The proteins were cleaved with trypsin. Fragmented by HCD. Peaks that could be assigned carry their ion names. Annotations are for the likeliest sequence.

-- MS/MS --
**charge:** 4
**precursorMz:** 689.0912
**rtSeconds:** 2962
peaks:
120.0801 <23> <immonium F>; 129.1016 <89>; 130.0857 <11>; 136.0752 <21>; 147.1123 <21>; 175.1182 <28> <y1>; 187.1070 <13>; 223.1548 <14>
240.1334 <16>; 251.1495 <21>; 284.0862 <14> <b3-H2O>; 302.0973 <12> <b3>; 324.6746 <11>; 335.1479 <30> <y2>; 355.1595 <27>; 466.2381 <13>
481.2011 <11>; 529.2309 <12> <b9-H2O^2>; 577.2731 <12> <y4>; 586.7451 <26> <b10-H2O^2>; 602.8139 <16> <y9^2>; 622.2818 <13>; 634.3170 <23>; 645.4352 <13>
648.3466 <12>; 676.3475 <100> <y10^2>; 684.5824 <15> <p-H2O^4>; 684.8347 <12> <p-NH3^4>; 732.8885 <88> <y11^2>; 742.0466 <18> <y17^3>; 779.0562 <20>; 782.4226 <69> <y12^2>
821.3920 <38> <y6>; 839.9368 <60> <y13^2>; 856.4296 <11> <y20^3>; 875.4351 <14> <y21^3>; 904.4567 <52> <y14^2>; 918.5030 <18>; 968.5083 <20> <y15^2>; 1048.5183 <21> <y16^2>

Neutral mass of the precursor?
2752.336 Da, found by subtracting 1.00728 from the m/z and multiplying the difference by 4.

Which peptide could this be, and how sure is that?
EGDVEKC(+57.02)KEDVIFNRIPFLEC(+57.02)R, 0.99

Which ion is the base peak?
At m/z 676.3475 the ion is y10^2, which denotes the last 10 residues (FNRIPFLECR), charge 2+.

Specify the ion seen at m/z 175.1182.
It is y1 at m/z 175.1182: the last residue (R), charge 1+.

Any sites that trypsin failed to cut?
3, C-terminal to K6, K8 and R15.

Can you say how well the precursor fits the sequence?
With a calculated m/z of 689.0901, the error comes to +1.6 ppm.